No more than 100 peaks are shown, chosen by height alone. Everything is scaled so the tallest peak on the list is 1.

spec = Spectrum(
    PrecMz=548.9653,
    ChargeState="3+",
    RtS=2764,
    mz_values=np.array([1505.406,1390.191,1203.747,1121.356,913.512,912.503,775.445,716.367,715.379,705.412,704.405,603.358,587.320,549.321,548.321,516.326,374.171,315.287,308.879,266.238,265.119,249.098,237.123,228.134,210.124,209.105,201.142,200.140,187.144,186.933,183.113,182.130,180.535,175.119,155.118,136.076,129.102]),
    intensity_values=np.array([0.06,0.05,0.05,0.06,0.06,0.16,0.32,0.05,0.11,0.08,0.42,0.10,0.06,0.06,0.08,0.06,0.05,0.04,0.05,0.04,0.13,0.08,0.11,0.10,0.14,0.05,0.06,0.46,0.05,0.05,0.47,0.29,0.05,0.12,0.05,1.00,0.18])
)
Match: QVYTLQHATSGGKVR
Probability correct: 0.99
Not ruled out: none found
Mods: none | Calculated mass: 1643.8744 Da | Mass error: -0.2 ppm | Bonds covered: 7 of 14 | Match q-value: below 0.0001 | Source protein: Uncharacterized protein (LtaPh_3008400, A0A640KT07) | Position in protein: 105-119 | Species: Leishmania tarentolae | Order not fixed by the main ion series: Q1-V2, Y3-Q6, G11-V14
Interpreted peaks:
| m/z | ion |
|---|---|
| 136.076 | imm. Y |
| 200.140 | a(2) |
| 704.405 | y(7) |
| 775.445 | y(8) |
| 912.503 | y(9) |
| 210.124 | b(2)-H2O |
| 265.119 | int YT |
| 175.119 | y(1) |
| 237.123 | int YT-CO |
| 715.379 | b(6)-H2O |
| 228.134 | b(2) |
| 603.358 | y(6) |
| 705.412 | y(7) isotope |
| 516.326 | y(5) |
| 201.142 | a(2) isotope |
| 587.320 | b(5)-H2O |
| 913.512 | y(9) isotope |
| 209.105 | int HA |
| 374.171 | b(3)-NH3 |
| 716.367 | b(6)-NH3 |

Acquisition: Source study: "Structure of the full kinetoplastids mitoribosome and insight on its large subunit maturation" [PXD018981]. The study's record names Leishmania tarentolae and Trypanosoma cruzi cruzi. Enzyme: trypsin. Data acquired on Q Exactive.